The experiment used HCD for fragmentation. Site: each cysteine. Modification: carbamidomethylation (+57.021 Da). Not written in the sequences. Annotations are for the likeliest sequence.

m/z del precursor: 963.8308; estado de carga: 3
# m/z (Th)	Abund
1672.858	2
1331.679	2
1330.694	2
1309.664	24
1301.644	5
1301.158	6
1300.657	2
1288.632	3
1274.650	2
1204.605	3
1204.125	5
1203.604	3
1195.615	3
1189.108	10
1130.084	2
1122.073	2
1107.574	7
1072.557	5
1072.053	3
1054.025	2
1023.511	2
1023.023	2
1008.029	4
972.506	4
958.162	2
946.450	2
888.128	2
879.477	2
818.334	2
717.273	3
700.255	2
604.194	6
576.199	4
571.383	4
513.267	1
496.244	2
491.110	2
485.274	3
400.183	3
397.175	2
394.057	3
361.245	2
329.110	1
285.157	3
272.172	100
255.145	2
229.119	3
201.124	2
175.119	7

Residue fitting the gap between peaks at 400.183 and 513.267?
The interval measures 113.084 and matches leucine or isoleucine (L/I), residue mass 113.084.

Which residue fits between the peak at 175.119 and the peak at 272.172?
The residue mass of proline (P) is 97.053, which matches the gap of 97.053.

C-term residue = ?
It is arginine (R).

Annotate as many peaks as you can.
mz,ion
175.119,y1
272.172,y2
879.477,y16++
972.506,y18++
1008.029,y19++
1072.053,y20++
1107.574,y21++
1189.108,y22++
229.119,b2
400.183,b4
513.267,b5
1288.632,b12
1023.023,b20++
1130.084,b22++
1203.604,b23++
1309.664,b25++
255.145,y2-NH3
496.244,b5-NH3
1300.657,b25-H2O++
201.124,a2
485.274,a5
958.162,prec-NH3+++
285.157,int NGL
1072.557,y20++ iso1
1301.158,b25-H2O++ iso1

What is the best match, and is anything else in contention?
VENGLYAQAGERPPHTGPGLTLFPDPR
Certainty: almost certain, 99%